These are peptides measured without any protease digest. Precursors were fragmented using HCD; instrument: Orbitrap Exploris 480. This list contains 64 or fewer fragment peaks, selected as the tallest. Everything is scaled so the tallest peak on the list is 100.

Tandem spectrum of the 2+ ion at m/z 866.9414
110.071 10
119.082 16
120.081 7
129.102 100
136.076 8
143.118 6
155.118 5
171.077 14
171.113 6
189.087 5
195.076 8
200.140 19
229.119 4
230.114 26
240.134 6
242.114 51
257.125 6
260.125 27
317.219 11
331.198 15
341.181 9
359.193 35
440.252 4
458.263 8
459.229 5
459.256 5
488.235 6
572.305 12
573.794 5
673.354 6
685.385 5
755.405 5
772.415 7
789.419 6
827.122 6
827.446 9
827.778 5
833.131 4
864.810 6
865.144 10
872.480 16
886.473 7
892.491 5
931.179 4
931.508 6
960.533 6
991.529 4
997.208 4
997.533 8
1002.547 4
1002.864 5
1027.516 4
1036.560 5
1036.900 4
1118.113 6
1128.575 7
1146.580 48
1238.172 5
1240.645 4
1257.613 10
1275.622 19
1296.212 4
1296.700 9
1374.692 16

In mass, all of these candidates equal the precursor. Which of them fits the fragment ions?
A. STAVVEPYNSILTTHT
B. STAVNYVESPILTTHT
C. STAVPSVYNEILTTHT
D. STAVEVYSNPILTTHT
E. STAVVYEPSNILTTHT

A fits best. Totals of matched b and y ions: 13 for A, 8 for B, 8 for C, 11 for D and 11 for E.

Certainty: firm
Fragment annotation: 242.11 [b3-H2O] | 1146.58 [y10] | 359.19 [b4] | 260.13 [b3] | 1275.62 [y11] | 1374.69 [y12] | 331.20 [a4] | 171.08 [b2-H2O] | 572.31 [y5] | 110.07 [Imm-H] | 341.18 [b4-H2O] | 136.08 [Imm-Y] | 458.26 [b5] | 886.47 [y8] | 1128.58 [y10-H2O] | 772.42 [y7] | 143.12 [internal AV-CO] | 257.13 [y2] | 171.11 [internal AV] | 573.79 [y10++] | 685.39 [y6] | 189.09 [b2] | 229.12 [internal VE] | 440.25 [b5-H2O]